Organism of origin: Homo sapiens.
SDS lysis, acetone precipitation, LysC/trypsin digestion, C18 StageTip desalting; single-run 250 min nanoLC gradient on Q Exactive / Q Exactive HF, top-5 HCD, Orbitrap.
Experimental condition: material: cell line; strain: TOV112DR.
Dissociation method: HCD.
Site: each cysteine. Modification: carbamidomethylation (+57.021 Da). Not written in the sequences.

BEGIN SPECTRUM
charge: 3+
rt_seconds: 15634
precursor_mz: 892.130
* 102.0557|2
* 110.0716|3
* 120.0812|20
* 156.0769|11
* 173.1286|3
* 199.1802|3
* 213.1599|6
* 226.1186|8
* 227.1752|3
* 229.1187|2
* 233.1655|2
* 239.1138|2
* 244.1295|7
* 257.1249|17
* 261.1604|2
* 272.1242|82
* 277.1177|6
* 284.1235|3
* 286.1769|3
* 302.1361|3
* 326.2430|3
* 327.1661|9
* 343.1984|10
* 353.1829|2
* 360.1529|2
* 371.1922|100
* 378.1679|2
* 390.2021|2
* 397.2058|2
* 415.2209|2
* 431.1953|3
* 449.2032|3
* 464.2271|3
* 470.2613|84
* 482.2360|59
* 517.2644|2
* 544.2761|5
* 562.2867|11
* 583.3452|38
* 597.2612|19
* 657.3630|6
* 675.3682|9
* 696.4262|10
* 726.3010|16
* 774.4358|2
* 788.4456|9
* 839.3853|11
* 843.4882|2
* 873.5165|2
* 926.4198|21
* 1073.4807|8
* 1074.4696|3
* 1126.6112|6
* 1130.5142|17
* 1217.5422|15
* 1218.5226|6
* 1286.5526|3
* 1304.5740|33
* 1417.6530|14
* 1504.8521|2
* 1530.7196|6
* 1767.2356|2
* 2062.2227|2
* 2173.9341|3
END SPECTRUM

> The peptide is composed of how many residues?
24 residues.

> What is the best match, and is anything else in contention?
(carb)-DLVVLLFETALLSSGFSLEDPQTH (confident, 99%)

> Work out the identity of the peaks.
371.1922 -> b3, 470.2613 -> b4, 272.1242 -> b2, 482.2360 -> y4, 583.3452 -> b5, 1304.5740 -> y12, 926.4198 -> y8, 120.0812 -> immonium F, 597.2612 -> y5, 1130.5142 -> y10, 257.1249 -> y2, 726.3010 -> y6, 1217.5422 -> y11, 1417.6530 -> y13, 156.0769 -> y1, 839.3853 -> y7, 696.4262 -> b6, 343.1984 -> a3, 327.1661 -> internal PQT, 1073.4807 -> y9, 226.1186 -> internal PQ, 244.1295 -> a2, 277.1177 -> internal FE, 1126.6112 -> b10-H2O, 213.1599 -> internal LV, 110.0716 -> immonium H, 326.2430 -> internal VLL, 227.1752 -> internal LL, 286.1769 -> internal TAL, 302.1361 -> internal ETA, 1286.5526 -> y12-H2O, 449.2032 -> internal FETA, 464.2271 -> y4-H2O, 284.1235 -> internal ETA-H2O, 199.1802 -> internal LL-CO, 353.1829 -> b3-H2O, 378.1679 -> internal FET, 390.2021 -> internal LFE, 239.1138 -> y2-H2O, 360.1529 -> internal FET-H2O, 233.1655 -> internal LF-CO, 843.4882 -> b7, 261.1604 -> internal LF, 415.2209 -> internal ETAL, 102.0557 -> immonium E

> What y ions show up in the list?
y1, y2, y4, y5, y6, y7, y8, y9, y10, y11, y12 and y13.

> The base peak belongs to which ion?
Peak at m/z 371.1922, assigned b3: the first 3 residues (DLV), charge 1+.

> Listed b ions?
b2, b3, b4, b5, b6 and b7.

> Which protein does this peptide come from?
Heat shock protein HSP 90-beta (HSP90AB1, P08238), residues 653 to 676; number of other genes with the same peptide: 1.